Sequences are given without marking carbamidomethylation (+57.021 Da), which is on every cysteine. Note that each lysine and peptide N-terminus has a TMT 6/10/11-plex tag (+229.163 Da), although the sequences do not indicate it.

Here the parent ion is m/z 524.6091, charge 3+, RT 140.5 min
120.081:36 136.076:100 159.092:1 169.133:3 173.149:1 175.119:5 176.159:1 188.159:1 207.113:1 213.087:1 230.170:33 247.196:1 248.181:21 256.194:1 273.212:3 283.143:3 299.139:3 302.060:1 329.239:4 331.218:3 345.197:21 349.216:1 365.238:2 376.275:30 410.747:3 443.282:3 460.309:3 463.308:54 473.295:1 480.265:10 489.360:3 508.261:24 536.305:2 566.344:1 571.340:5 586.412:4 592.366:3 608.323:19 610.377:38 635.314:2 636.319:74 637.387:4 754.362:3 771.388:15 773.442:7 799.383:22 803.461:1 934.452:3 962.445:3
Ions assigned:
ion	m/z
F immonium	120.081
Y immonium	136.076
cleaved tag	230.170
b1	345.197
y1	376.275
y2	463.308
a2	480.265
b2	508.261
y3-H2O	592.366
a3	608.323
y3	610.377
b3	636.319
a4	771.388
y4	773.442
b4	799.383
a5	934.452
b5	962.445
Proposed sequence: DYQYYFSK
Match probability: 99%
Modifications: only the fixed ones | Chemical formula: C70[13C]8H108N12[15N]2O20 | Error: -1.2 ppm | Matched intensity: 84% | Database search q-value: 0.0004 | Source protein: Macrophage mannose receptor 1 (MRC1, P22897) | Location: 809-816 | Taxon: Homo sapiens | Residues whose order the peaks leave open: none

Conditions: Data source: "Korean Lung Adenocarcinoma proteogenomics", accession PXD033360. The sample was sourced from Homo sapiens. Sample conditions: material: lung tissue; clinical group: never-smoker lung adenocarcinoma without EGFR or ALK alteration; extract: tryptic peptides, high-pH reversed-phase fraction, global proteome; fraction: 6. The sample was digested using trypsin. Fragmentation: HCD; instrument: Q Exactive.